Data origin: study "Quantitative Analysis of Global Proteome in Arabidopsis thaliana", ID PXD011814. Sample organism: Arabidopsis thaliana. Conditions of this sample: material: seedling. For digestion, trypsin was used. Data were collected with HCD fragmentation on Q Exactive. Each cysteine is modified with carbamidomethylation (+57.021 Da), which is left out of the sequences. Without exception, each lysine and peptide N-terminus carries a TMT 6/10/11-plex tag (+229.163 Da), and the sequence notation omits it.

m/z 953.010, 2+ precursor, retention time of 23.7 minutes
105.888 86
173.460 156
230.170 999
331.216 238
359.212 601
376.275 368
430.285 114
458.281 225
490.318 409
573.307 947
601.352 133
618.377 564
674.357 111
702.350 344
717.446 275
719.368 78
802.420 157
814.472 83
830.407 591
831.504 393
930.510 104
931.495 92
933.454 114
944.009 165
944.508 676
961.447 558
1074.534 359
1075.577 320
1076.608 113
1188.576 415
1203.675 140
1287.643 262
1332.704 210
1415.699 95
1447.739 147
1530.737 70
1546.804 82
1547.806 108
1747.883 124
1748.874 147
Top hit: EVDEQMLNVQNK, probability 60%; alternatively EVDEQMINVQNK, probability 35%
The sequence fits with Ile and with Leu.
Observed mass: 1904.005 Da
Marked peaks, assuming the first: 230.170 is intact tag, 573.307 is b3, 359.212 is b1, 830.407 is b5, 618.377 is y3, 961.447 is b6, 1188.576 is b8, 490.318 is y2, 376.275 is y1, 1074.534 is b7, 702.350 is b4, 717.446 is y4, 1287.643 is b9, 331.216 is a1, 458.281 is b2, 1332.704 is y9, 944.009 is prec-18^2, 1447.739 is y10, 1203.675 is y8, 601.352 is y3-17, 933.454 is a6, 430.285 is a2, 674.357 is a4, 1547.806 is y11 isotope, 1415.699 is b10, 1546.804 is y11